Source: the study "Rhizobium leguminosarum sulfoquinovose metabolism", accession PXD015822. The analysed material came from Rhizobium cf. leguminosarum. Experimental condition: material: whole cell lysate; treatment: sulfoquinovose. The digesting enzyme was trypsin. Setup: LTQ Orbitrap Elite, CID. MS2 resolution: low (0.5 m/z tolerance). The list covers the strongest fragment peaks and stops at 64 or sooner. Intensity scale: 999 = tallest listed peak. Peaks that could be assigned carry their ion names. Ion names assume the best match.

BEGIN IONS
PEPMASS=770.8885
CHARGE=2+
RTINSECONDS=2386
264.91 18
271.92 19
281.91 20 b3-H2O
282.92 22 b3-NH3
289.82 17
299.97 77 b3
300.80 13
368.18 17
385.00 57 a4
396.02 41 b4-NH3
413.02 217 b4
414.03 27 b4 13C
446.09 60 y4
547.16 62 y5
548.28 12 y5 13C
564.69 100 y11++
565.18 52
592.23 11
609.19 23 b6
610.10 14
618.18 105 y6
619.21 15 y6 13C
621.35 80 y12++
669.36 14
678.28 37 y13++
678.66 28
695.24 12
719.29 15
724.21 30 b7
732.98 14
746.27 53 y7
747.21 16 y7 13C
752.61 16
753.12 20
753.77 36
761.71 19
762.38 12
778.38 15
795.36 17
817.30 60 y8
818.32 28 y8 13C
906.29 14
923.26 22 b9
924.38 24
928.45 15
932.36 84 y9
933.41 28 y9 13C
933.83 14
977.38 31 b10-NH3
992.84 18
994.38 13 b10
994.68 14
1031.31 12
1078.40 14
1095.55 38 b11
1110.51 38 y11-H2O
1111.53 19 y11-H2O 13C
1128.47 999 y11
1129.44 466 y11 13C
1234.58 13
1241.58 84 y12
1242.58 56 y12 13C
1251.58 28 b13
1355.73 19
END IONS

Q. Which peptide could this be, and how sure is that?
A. NANLPVDAQATGVDR (99%)

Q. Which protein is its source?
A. Ubiquinol-cytochrome c reductase iron-sulfur subunit (petA, A0ACD5F086, Rhizobium leguminosarum), residues 105 to 119.